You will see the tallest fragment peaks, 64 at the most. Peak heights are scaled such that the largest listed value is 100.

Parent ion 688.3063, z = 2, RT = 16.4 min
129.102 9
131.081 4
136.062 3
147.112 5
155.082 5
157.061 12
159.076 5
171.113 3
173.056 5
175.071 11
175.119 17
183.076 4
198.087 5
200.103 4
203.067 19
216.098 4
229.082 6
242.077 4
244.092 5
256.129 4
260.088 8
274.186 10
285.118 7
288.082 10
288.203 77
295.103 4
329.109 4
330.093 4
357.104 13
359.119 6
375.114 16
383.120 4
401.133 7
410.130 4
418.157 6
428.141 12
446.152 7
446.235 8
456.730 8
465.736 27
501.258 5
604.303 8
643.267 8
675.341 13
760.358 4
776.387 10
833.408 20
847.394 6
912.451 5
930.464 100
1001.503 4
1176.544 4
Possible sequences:
#1 SDGDAPGTANSDLR (99%)
Molecular formula: C53H86N18O25
Share of listed intensity explained: 77%
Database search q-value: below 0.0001
Taxon: Mus musculus
Precursor neutral mass: 1374.598 Da
Termini: one end was not made by the enzyme
Order taken from the database: S1-D2, N10-D12
Annotation: y(1) = 175.119 | y(2) = 288.203 | y(5) = 604.303 | y(6) = 675.341 | y(7) = 776.387 | y(8) = 833.408 | y(9) = 930.464 | y(9)²⁺ = 465.736 | y(10) = 1001.503 | y(10)²⁺ = 501.258 | b(2) = 203.067 | b(3) = 260.088 | b(4) = 375.114 | b(5) = 446.152 | y(9)-H2O = 912.451 | y(9)-H2O²⁺ = 456.730 | b(3)-H2O = 242.077 | b(4)-H2O = 357.104 | b(5)-H2O = 428.141 | a(2) = 175.071 | a(5) = 418.157 | GT-CO internal = 131.081 | PG internal = 155.082 | GT internal = 159.076 | DG internal = 173.056 | GDA internal = 244.092 | PGT internal = 256.129 | DGD internal = 288.082 | DGDA internal = 359.119

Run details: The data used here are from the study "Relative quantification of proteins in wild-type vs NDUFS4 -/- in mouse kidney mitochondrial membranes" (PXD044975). The sample comes from Mus musculus. Kidney mitochondrial membranes (20 µg) digested with trypsin in 0.5% deoxycholate for 48 h; deoxycholate removed by ethyl acetate extraction; nano C18 reverse-phase LC, 84 min gradient; Q Exactive Plus, HCD top-10 DDA, label-free. Conditions of this sample: material: kidney mitochondrial membranes; genotype: wild type; health: healthy; time: age 4-5 weeks. The peptides result from digestion with trypsin. Ions fragmented via HCD.